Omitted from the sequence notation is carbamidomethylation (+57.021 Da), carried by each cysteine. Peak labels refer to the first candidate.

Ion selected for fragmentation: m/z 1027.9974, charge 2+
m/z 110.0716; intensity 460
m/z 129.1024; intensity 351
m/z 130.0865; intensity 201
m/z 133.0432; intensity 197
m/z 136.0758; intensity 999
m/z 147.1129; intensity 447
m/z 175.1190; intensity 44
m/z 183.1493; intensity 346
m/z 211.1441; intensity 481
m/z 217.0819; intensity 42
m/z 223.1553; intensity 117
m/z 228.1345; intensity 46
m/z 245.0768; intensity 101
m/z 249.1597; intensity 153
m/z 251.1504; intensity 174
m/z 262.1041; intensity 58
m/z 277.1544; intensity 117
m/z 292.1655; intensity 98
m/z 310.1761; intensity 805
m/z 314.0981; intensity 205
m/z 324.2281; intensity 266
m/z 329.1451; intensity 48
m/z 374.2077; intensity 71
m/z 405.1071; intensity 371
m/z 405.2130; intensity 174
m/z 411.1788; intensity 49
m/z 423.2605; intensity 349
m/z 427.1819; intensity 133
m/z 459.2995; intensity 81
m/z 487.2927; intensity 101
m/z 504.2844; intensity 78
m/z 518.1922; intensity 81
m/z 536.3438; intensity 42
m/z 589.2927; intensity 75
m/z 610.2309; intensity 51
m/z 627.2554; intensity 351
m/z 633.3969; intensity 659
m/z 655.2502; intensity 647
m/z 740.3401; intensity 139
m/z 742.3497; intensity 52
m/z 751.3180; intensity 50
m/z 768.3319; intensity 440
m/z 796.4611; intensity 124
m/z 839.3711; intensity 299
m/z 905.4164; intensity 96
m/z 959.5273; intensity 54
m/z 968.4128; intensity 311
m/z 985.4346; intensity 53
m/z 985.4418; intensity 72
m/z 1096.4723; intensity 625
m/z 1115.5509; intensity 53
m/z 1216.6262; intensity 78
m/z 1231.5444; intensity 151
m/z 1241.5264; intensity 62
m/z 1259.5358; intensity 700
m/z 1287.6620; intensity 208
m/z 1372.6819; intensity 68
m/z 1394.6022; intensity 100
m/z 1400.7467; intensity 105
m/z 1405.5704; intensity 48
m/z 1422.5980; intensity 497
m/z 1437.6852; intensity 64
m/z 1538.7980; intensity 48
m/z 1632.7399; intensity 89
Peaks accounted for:
m/z 136.0758: imm. Y
m/z 310.1761: y_2
m/z 1259.5358: b_10
m/z 633.3969: y_5
m/z 655.2502: b_5
m/z 1096.4723: b_9
m/z 1422.5980: b_11
m/z 211.1441: PI internal
m/z 110.0716: imm. H
m/z 147.1129: y_1
m/z 768.3319: b_6
m/z 405.1071: b_3
m/z 129.1024: y_1-H2O
m/z 627.2554: a_5
m/z 423.2605: y_3
m/z 183.1493: PI-CO internal
m/z 968.4128: b_8
m/z 839.3711: b_7
m/z 324.2281: PII internal
m/z 1287.6620: y_10
m/z 130.0865: y_1-NH3
m/z 133.0432: imm. C(cam)
m/z 251.1504: LH internal
m/z 249.1597: IY-CO internal
m/z 1231.5444: a_10
m/z 740.3401: a_6
m/z 796.4611: y_6
m/z 277.1544: IY internal
m/z 223.1553: LH-CO internal
m/z 1400.7467: y_11
m/z 245.0768: b_2
m/z 487.2927: YPII internal
m/z 1394.6022: a_11
m/z 292.1655: y_2-H2O
m/z 1632.7399: b_13
m/z 518.1922: b_4
m/z 1216.6262: y_9
m/z 374.2077: YPI internal
m/z 1241.5264: b_10-H2O
m/z 959.5273: y_7
m/z 751.3180: b_12-H2O^2
m/z 411.1788: CLH internal
m/z 329.1451: AEQ internal
m/z 1405.5704: b_11-NH3
m/z 536.3438: y_4
m/z 217.0819: a_2
Candidate: DECLHLAEQYYPIIYK (99%)
Modifications: only the fixed ones; Formula: C95H139N21O28S; Calculated mass: 2053.9819 Da; Matched intensity: 89%; Measured neutral mass: 2053.980 Da; Order not fixed by the main ion series: D1-E2

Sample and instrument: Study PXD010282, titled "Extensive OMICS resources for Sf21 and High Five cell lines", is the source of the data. The study's record names Spodoptera frugiperda and Trichoplusia ni. The protease here was trypsin. Processing: isotope clusters collapsed and converted to charge 1; other peaks left as measured.